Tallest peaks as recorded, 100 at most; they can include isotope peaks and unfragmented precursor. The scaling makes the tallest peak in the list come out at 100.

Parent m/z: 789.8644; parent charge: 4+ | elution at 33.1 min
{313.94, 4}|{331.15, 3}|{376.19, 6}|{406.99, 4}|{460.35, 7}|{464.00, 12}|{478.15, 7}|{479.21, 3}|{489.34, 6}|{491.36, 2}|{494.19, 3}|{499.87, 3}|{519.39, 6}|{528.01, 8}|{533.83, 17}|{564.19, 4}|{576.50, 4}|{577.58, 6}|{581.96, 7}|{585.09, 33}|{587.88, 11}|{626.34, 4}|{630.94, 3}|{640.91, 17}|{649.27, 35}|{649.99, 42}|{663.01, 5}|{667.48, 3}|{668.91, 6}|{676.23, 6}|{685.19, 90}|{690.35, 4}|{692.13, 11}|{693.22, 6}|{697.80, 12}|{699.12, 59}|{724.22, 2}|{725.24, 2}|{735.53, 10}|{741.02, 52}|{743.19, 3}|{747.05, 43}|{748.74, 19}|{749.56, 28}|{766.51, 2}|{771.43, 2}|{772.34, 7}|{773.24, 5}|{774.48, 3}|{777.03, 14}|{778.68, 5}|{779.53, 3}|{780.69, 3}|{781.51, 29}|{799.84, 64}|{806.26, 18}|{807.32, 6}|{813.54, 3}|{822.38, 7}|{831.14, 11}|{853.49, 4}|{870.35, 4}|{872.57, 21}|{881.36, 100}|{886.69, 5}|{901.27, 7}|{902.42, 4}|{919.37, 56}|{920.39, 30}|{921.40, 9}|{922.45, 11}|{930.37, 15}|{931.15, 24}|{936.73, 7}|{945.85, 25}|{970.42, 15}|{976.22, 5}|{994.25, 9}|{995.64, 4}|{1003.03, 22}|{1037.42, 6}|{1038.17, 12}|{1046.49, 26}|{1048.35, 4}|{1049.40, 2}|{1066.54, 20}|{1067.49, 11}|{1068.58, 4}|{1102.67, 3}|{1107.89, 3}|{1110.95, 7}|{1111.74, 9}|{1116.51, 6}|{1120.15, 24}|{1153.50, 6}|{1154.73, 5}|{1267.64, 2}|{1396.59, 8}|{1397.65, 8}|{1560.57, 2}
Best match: C[Carbamidomethyl]AGC[Carbamidomethyl]DELIFSNEYTQAENQNWHLK[TMT6plex], very strong
PTMs: carbamidomethylation on C1, carbamidomethylation on C4 and a TMT 6/10/11-plex tag on K24
Precursor error: +0.2 ppm
Intensity explained: 57%
Cleavages seen: 17 of 23
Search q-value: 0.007
Source protein: Testin (TES, Q9UGI8)
Position in protein: 301-324
Taxon: Homo sapiens
Order not shown by the fragments: C1-D5, E6-L7, N20-W21
Labelled peaks: 376.19 = y1 | 464.00 = y5²⁺ | 489.34 = y2 | 528.01 = y6²⁺ | 533.83 = b9²⁺ | 564.19 = b5 | 585.09 = y7²⁺ | 587.88 = y12³⁺ | 626.34 = y3 | 649.27 = y8²⁺ | 685.19 = y9²⁺ | 697.80 = y15³⁺ | 699.12 = b12²⁺ | 747.05 = y16³⁺ | 799.84 = y11²⁺ | 806.26 = b7 | 807.32 = b7 M+1 | 831.14 = b14²⁺ | 881.36 = y12²⁺ | 901.27 = b8-H2O | 902.42 = b8-H2O M+1 | 919.37 = b8 | 920.39 = b8 M+1 | 930.37 = b16²⁺ | 945.85 = y13²⁺ | 1046.49 = y15²⁺ | 1048.35 = b9-H2O | 1049.40 = b9-H2O M+1 | 1066.54 = b9 | 1067.49 = b9 M+1 | 1153.50 = b10 | 1267.64 = b11 | 1396.59 = b12 | 1397.65 = b12 M+1

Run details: This sample is of Homo sapiens origin. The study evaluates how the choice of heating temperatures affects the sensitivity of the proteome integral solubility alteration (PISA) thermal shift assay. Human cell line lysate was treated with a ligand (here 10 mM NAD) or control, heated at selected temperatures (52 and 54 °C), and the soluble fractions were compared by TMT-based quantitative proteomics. Sample conditions: material: cell line lysate. Digestion protease: trypsin. Acquisition details: instrument Orbitrap Fusion, fragmentation CID. Fragments were measured at unit resolution, so match them within 0.5 m/z.